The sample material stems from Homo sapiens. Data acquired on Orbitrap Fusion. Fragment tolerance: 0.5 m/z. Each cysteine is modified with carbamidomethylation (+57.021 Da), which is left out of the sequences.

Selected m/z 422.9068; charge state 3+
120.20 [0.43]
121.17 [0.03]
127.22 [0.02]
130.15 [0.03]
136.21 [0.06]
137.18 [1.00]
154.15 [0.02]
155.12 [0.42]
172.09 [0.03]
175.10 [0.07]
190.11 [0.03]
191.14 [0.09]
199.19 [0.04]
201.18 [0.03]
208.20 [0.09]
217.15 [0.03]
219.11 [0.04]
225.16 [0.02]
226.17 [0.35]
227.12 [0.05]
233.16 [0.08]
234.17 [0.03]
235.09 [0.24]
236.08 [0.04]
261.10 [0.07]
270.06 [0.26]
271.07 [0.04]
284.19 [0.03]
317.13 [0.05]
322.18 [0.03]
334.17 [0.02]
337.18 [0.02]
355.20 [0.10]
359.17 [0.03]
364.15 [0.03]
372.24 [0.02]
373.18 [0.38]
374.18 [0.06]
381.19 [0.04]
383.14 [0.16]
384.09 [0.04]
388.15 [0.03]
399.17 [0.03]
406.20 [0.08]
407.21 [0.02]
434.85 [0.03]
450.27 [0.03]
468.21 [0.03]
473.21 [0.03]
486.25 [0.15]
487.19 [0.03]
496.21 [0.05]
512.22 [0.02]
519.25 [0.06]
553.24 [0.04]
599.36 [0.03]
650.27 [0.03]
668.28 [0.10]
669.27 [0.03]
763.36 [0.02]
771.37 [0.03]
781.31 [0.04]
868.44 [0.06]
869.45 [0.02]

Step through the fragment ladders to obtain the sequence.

Charge 3+ and m/z 422.9068 put the neutral mass of the precursor at 1265.699 Da.

y ladder, read from the C-terminal end, beginning with water plus a proton (19.018):
y(n) 155.12: +136.10 = a stretch that the mass alone does not identify
y(n) 226.17: +71.05 = A
y(n) 373.18: +147.01 = F
y(n) 486.25: +113.07 = L/I
y(n) 599.36: +113.11 = L/I
y(n) 771.37: +172.01 = perhaps A + T, or D + G (order unknown)
y(n) 868.44: +97.07 = P
Delta (MH+ - last y): 398.27 = a stretch that the mass alone does not identify

The b ladder begins at 1.007 (a proton) and is read from the N-terminus:
b(n) 399.17: +398.16 = a stretch that the mass alone does not identify
b(n) 496.21: +97.04 = P
b(n) 553.24: +57.03 = G
b(n) 668.28: +115.04 = D
b(n) 781.31: +113.03 = L/I

What the steps support is <gap 398.16>PGDLLFA<gap 136.10>; they leave the rest open. Any L could be I.

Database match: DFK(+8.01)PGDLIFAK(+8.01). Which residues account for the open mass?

398.16 = DFK(+8.01) (calculated 398.205)
136.10 = K(+8.01) (calculated 136.109)
Total: 1265.699 Da calculated, 1265.699 Da from the precursor.

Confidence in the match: 98%
Identified fragments:
- 137.18: y1-H2O
- 120.20: Imm-F
- 155.12: y1
- 373.18: y3
- 226.17: y2
- 235.09: a2
- 486.25: y4
- 355.20: y3-H2O
- 668.28: b6
- 191.14: b3-H2O 2+
- 208.20: y2-H2O
- 374.18: y3 isotope
- 868.44: y8
- 496.21: b4
- 781.31: b7
- 381.19: b3-H2O
- 553.24: b5
- 487.19: y4 isotope
- 599.36: y5
- 434.85: y8 2+
- 399.17: b3
- 669.27: b6 isotope
- 771.37: y7
- 650.27: b6-H2O
- 869.45: y8 isotope
- 763.36: b7-H2O